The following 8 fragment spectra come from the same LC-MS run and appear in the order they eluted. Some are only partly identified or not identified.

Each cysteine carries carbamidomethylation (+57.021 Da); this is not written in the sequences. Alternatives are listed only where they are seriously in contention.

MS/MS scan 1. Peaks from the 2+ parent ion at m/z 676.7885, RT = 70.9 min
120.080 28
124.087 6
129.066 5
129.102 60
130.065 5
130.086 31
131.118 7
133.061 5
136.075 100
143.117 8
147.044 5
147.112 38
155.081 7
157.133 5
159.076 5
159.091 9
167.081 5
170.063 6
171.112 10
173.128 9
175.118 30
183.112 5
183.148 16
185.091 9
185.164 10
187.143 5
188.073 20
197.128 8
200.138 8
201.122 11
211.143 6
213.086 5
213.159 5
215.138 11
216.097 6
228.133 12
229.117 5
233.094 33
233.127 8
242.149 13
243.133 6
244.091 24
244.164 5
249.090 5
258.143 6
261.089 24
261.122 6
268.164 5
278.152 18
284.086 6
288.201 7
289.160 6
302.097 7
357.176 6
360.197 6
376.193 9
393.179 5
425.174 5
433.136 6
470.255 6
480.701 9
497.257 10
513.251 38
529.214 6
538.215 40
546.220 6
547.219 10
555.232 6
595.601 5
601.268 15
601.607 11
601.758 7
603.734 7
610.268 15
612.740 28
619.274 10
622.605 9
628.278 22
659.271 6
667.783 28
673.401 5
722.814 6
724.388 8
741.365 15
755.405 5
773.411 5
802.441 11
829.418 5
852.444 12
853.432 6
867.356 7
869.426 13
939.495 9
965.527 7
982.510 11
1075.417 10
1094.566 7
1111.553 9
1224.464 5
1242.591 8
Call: DQLEPPEIDMK and a calcium ion in place of two protons (+37.947 Da), position not fixed by the fragments (high)
Source protein: Titin (Ttn, A2ASS6)
Observed mass: 1351.562 Da
Annotation: 129.102 y1-H2O | 147.112 y1 | 130.086 y1-NH3 | 667.783 precursor-H2O^2+ | 244.091 b2 | 278.152 y2 | 610.268 y10-H2O^2+ | 619.274 y10^2+ | 1075.417 b9 | 216.097 a2 | 357.176 b3 | 829.418 y7 | 393.179 y3

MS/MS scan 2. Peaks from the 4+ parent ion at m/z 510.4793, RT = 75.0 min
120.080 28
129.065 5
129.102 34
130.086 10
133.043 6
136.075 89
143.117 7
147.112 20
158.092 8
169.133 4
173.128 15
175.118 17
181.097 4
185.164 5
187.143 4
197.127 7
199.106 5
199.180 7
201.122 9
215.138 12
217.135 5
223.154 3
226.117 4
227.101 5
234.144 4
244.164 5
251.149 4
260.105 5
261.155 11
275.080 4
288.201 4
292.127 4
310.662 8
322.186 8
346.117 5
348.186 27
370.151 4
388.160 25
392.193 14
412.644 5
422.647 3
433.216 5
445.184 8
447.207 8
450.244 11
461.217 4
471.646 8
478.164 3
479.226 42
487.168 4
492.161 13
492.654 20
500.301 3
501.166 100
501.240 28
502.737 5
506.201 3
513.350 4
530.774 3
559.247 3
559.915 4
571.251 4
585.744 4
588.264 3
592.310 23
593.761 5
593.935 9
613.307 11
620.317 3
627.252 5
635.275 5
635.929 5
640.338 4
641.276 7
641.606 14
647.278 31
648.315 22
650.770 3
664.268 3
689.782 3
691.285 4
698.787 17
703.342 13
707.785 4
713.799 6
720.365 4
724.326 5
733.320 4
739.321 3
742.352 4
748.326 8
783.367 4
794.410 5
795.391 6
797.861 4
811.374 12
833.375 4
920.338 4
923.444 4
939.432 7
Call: VCNAVVSGLSSGQEYQFR and a potassium ion in place of a proton (+37.956 Da), position not fixed by the fragments (moderate)
Observed mass: 2037.888 Da
Annotation: 136.075 immonium Y | 120.080 immonium F | 698.787 y12^2+ | 175.118 y1 | 450.244 y3 | 613.307 y4 | 158.092 y1-NH3 | 445.184 b4 | 322.186 y2 | 748.326 y13^2+ | 133.043 immonium C(cam) | 346.117 int CNA | 433.216 y3-NH3 | 260.105 b2 | 797.861 y14^2+ | 833.375 y15^2+ | 739.321 y13-H2O^2+ | 689.782 y12-H2O^2+

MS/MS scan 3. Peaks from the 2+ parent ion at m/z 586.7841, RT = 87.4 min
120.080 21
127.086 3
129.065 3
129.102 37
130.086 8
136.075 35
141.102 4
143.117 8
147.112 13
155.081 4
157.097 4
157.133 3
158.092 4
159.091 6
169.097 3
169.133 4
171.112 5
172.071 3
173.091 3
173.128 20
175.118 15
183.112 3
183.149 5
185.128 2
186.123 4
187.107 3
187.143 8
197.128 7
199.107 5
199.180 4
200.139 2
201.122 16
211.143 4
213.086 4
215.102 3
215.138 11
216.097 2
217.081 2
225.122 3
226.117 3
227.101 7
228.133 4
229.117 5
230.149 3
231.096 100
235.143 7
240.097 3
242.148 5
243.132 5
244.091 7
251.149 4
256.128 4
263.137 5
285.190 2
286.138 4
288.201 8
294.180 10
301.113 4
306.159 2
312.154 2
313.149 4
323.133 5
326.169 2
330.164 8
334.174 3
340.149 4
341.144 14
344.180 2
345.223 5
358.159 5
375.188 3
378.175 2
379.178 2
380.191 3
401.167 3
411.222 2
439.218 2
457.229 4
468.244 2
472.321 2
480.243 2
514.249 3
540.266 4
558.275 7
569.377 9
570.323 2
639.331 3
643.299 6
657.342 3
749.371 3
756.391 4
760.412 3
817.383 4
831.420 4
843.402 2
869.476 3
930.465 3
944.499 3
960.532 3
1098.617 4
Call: TVELDVADVPD (very high)
Molecular formula: C50H81N11O21
Calculated mass: 1171.5608 Da
Intensity explained: 30%
Source protein: Titin (Ttn, A2ASS6)
Observed mass: 1171.554 Da
Annotation: 231.096 y2 | 173.128 a2 | 201.122 b2 | 330.164 b3 | 558.275 b5 | 358.159 int ELD | 540.266 b5-H2O | 286.138 int DVA | 457.229 int VELD | 213.086 y2-H2O | 340.149 int ELD-H2O | 401.167 int DVAD | 639.331 b6-H2O | 183.112 b2-H2O | 657.342 b6 | 843.402 b8 | 312.154 b3-H2O

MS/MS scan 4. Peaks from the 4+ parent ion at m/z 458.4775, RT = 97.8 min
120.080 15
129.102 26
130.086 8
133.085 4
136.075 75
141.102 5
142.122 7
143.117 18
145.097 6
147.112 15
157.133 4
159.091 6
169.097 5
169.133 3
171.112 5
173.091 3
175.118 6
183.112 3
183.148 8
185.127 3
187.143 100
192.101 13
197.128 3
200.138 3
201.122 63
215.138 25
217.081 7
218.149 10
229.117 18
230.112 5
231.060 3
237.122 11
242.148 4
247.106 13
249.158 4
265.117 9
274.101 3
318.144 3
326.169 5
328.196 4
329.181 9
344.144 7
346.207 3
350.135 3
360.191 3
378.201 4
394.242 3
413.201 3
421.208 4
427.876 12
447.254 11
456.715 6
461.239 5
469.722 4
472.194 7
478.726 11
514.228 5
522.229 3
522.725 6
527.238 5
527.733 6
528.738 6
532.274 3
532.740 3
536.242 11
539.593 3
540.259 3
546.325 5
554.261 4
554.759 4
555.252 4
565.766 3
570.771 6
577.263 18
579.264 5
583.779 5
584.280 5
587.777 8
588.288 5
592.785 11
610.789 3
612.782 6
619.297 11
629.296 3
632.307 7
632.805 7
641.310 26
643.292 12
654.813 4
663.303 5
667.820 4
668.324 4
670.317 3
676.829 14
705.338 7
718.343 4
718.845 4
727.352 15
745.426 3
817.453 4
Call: TIYTAPLDMIQVTQAK + a calcium ion in place of two protons (+37.947 Da) (site open) (high)
Source protein: Nebulin (Neb, A0A571BF58)
Observed mass: 1829.881 Da
Annotation: 187.143 a2 | 136.075 immonium Y | 201.122 y2-NH3 | 641.310 y11^2+ | 129.102 y1-H2O | 215.138 b2 | 147.112 y1 | 727.352 y13^2+ | 676.829 y12^2+ | 247.106 int YT-H2O | 536.242 y9^2+ | 447.254 y4 | 237.122 int YT-CO | 592.785 y10^2+ | 218.149 y2 | 329.181 y3-NH3 | 265.117 int YT | 130.086 y1-NH3 | 632.805 y11-H2O^2+ M+1 | 632.307 y11-H2O^2+ | 145.097 int TA-CO | 527.733 y9-NH3^2+ | 141.102 int AP-CO | 584.280 y10-H2O^2+ M+1 | 230.112 int TQ | 169.097 int AP | 546.325 y5 | 583.779 y10-H2O^2+ | 527.238 y9-H2O^2+ | 461.239 b4-H2O | 718.845 y13-NH3^2+ | 378.201 b3 | 668.324 y12-H2O^2+ M+1 | 328.196 y3-H2O | 242.148 int IQ | 718.343 y13-H2O^2+ | 667.820 y12-H2O^2+ | 360.191 b3-H2O | 346.207 y3 | 197.128 b2-H2O | 532.274 b5-H2O | 200.138 y2-H2O | 173.091 int TA

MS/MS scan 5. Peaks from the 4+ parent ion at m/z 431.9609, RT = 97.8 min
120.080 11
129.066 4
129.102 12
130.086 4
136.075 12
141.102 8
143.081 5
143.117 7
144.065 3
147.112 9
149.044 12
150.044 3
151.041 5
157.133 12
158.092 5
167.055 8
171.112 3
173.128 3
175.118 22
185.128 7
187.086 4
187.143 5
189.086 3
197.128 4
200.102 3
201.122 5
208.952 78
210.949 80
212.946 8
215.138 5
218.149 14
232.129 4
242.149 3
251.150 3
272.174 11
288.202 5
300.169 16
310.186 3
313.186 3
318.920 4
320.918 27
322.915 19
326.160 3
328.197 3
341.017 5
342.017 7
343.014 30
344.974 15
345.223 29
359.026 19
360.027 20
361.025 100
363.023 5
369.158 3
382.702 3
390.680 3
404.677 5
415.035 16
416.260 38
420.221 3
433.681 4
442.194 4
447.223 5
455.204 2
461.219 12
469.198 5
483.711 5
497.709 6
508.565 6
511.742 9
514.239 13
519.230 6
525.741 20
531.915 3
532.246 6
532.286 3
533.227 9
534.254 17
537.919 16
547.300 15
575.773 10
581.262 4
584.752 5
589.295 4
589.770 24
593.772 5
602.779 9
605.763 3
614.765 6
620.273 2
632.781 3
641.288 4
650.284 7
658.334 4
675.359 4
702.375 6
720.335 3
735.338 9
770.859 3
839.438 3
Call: LAAGLAGSLEEQMAGLR with a calcium ion in place of two protons (+37.947 Da); the site is not settled (high)
Source protein: Alpha-actinin-3 (Actn3, O88990)
Observed mass: 1723.814 Da
Annotation: 416.260 y4 | 345.223 y3 | 175.118 y1 | 547.300 y5 | 157.133 a2 | 735.338 y14^2+ | 650.284 y12^2+ | 185.128 b2 | 614.765 y11^2+ | 158.092 y1-NH3 | 288.202 y2 | 658.334 y6-NH3 | 675.359 y6 | 313.186 b4 | 605.763 y11-H2O^2+ | 328.197 y3-NH3 | 770.859 y15^2+

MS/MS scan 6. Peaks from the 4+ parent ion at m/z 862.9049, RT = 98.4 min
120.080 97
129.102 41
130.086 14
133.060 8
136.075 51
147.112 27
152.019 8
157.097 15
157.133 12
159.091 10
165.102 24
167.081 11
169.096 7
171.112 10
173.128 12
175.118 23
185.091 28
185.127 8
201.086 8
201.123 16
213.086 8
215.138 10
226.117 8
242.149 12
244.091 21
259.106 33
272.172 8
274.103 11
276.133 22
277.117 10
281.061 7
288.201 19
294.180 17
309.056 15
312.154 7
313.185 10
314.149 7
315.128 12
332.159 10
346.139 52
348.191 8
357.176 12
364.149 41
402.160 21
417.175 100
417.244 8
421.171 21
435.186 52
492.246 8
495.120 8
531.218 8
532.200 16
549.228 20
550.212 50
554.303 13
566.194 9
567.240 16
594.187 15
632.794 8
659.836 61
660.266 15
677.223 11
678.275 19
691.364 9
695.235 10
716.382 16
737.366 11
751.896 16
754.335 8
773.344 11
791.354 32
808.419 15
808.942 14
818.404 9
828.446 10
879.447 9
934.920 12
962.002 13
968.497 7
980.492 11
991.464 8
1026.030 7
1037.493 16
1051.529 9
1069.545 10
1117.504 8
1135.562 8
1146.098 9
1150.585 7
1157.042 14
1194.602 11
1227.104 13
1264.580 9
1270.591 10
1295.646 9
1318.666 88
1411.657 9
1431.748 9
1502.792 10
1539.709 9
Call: CEEGVTVTTPSM[+15.9949]SGAGSYLALPALTNMHHELR selected as M+3 (low) / CEEGVTVTTP[+15.9949]SMSGAGSYLALPALTNMHHELR selected as M+3 (very low)
Source protein: Basement membrane-specific heparan sulfate proteoglycan core protein (Hspg2, E9PZ16)
Observed mass: 3447.590 Da (M+3 peak)
Annotation (best match): 1318.666 y11 | 659.836 y11^2+ | 136.075 immonium Y | 175.118 y1 | 288.201 y2 | 716.382 y12^2+ | 1037.493 y8 | 751.896 y13^2+ | 962.002 y17^2+ | 554.303 y4 | 1069.545 y20^2+ | 1502.792 y13 | 1431.748 y12 | 691.364 y5 | 417.244 y3 | 348.191 int YLA | 1026.030 y19^2+ | 1150.585 y9

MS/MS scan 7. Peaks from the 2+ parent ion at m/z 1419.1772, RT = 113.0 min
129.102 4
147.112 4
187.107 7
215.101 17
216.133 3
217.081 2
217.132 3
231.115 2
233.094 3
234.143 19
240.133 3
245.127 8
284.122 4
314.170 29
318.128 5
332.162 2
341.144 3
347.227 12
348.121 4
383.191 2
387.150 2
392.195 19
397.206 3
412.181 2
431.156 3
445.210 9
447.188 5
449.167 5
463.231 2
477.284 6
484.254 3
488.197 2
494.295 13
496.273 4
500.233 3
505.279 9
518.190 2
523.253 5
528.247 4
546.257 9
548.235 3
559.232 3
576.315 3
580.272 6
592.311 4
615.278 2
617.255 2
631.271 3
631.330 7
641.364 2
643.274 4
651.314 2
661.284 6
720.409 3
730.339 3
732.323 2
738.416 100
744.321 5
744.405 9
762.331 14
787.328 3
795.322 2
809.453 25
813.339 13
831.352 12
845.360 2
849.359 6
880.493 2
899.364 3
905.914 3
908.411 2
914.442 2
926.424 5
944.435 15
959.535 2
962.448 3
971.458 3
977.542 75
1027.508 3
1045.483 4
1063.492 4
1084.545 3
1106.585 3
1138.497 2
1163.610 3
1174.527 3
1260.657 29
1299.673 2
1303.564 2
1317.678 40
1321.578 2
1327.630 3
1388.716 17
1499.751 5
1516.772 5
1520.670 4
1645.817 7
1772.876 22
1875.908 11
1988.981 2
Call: DVVMTDTSITEEQAGPGEPAAPFFISK (very high)
Molecular formula: C125H193N29O44S
Calculated mass: 2836.3477 Da
Intensity explained: 82%
Source protein: Titin (Ttn, A2ASS6)
Observed mass: 2836.340 Da
Annotation: 738.416 y6 | 977.542 y9 | 1317.678 y13 | 314.170 b3 | 1260.657 y12 | 809.453 y7 | 392.195 int PFF | 234.143 y2 | 215.101 b2 | 1388.716 y14 | 944.435 b9-H2O | 762.331 b7 | 494.295 y4 | 831.352 b8-H2O | 347.227 y3 | 1875.908 y18 | 546.257 b5 | 505.279 int PFFI | 445.210 b4 | 245.127 int PF | 187.107 a2 | 1645.817 y16 | 661.284 b6 | 849.359 b8 | 447.188 int VMTD | 1499.751 y15-NH3 | 1516.772 y15 | 318.128 int TDT | 744.321 b7-H2O | 523.253 int PGEPAA | 449.167 int MTDT | 129.102 y1-H2O | 284.122 int PGE | 147.112 y1 | 1045.483 b10-H2O | 592.311 int PFFIS | 1520.670 b14 | 348.121 int MTD | 643.274 b6-H2O | 528.247 b5-H2O | 1063.492 b10 | 1163.610 y11 | 1106.585 y10 | 240.133 int PAA | 1174.527 b11-H2O | 962.448 b9 | 341.144 int GPGE | 720.409 y6-H2O | 484.254 int PAAPF | 233.094 int MT | 216.133 y2-H2O | 217.132 int PF-CO | 641.364 y5 | 463.231 int APFF | 1303.564 b12-H2O | 217.081 int TD | 387.150 int EEQ | 231.115 int VM | 1321.578 b12 | 332.162 int VMT | 1988.981 y19 | 1299.673 y13-H2O | 880.493 y8 | 959.535 y9-H2O | 488.197 int TEEQ

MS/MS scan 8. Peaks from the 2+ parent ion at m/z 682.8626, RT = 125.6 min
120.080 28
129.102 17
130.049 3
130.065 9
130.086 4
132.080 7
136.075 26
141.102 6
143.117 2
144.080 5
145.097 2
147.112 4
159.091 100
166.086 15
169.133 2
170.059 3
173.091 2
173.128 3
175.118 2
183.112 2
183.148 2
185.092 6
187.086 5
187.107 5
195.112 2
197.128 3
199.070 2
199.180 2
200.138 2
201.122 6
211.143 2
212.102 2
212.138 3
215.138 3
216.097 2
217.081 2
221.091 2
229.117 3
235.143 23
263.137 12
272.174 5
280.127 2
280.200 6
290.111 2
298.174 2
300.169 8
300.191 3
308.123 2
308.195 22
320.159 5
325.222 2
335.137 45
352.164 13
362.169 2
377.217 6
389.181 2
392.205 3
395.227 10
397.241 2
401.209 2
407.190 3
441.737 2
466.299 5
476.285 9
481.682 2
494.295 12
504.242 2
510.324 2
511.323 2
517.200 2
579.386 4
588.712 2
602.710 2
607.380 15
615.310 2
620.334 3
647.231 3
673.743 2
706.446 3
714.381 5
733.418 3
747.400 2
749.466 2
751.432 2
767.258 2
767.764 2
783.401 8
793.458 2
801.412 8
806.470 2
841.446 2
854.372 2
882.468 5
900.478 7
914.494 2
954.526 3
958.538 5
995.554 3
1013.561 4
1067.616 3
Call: VYGSPPISVLWF (very high)
Molecular formula: C69H97N13O16
Calculated mass: 1363.7176 Da
Intensity explained: 62%
Source protein: Titin (Ttn, A2ASS6)
Observed mass: 1363.711 Da
Annotation: 159.091 immonium W | 120.080 immonium F | 136.075 immonium Y | 235.143 a2 | 308.195 int PPI | 166.086 y1 | 607.380 int PPISVL | 352.164 y2 | 494.295 int PPISV | 263.137 b2 | 395.227 int SPPI | 300.169 int LW | 783.401 b8-H2O | 801.412 b8 | 900.478 b9 | 185.092 int SP | 201.122 int IS | 320.159 b3 | 958.538 y8 | 714.381 b7 | 882.468 b9-H2O | 187.107 int SV | 272.174 int LW-CO | 1013.561 b10 | 173.128 int IS-CO | 995.554 b10-H2O | 300.191 int ISV | 407.190 b4 | 397.241 int PISV | 298.174 int PIS | 308.123 int YGS | 183.148 int PI-CO | 290.111 int YGS-H2O | 211.143 int PI | 504.242 b5 | 183.112 int IS-H2O | 221.091 int YG | 389.181 b4-H2O | 510.324 int PISVL | 195.112 int PP

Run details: The sample under study is from Mus musculus. The study examines how pancreatic cancer-induced cachexia changes the active kinome of skeletal muscle. Mice received orthotopic pancreatic cancer cells or a sham surgery. Quadriceps muscle was collected when tumour-bearing mice showed cachexia and was profiled by kinase inhibitor bead enrichment and LC-MS/MS. Sample conditions: strain: C57BL/6J; material: quadriceps muscle; extract: multiplexed kinase inhibitor bead enrichment. The peptides come from proteins digested with trypsin. MS/MS on Q Exactive HF, fragmentation by HCD.